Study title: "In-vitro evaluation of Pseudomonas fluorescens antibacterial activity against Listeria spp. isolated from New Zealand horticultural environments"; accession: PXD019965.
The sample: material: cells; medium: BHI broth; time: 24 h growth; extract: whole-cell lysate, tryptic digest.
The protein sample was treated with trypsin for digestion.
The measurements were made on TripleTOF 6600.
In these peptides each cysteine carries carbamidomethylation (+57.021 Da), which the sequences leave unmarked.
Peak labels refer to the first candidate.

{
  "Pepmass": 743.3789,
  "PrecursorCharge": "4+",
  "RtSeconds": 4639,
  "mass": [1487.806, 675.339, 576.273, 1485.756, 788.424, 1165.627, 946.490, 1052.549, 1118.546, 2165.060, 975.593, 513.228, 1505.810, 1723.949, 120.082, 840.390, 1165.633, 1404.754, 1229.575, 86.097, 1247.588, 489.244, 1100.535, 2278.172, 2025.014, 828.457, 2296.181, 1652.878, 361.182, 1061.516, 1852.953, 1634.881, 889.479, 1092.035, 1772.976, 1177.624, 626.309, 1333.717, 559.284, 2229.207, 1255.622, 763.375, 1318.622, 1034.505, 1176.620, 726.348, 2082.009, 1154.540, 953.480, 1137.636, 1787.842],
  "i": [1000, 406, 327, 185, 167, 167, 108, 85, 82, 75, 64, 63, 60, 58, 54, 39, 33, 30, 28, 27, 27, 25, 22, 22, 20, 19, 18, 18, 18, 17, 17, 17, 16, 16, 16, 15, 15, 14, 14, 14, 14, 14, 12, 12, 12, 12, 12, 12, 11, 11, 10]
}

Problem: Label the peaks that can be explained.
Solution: 86.097 immonium L/I, 120.082 immonium F, 361.182 y3, 489.244 y4, 559.284 int. PAATFA, 576.273 y5, 675.339 y6, 788.424 y7, 840.390 b8, 889.479 y8, 946.490 y9, 953.480 b9, 1052.549 b10, 1061.516 y10, 1092.035 b22++, 1100.535 y11-H2O, 1118.546 y11, 1137.636 a11, 1165.633 b11, 1229.575 y12-H2O, 1247.588 y12, 1318.622 y13, 1333.717 b13, 1404.754 b14, 1485.756 precursor++, 1487.806 b15-H2O, 1505.810 b15, 1634.881 b16-H2O, 1652.878 b16, 1787.842 y18-H2O, 1852.953 b18, 2025.014 b20, 2082.009 b21, 2165.060 b22-H2O, 2278.172 b23-H2O, 2296.181 b23

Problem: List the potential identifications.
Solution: TATSDRAHLVLPAATFAEGDGTLVSQEGR [99%]

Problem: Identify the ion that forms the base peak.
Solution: The peak at m/z 1487.806 is b15-H2O: the first 15 residues (TATSDRAHLVLPAAT), charge 1+ after loss of water.

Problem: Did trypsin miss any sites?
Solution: The missed-cleavage count is 1, with no cut after R6.

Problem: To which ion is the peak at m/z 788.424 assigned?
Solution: m/z 788.424 is due to y7, that is, the last 7 residues (LVSQEGR), charge 1+.

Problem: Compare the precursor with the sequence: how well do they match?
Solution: The calculated m/z equals 743.3783; accordingly, the error equals +0.7 ppm.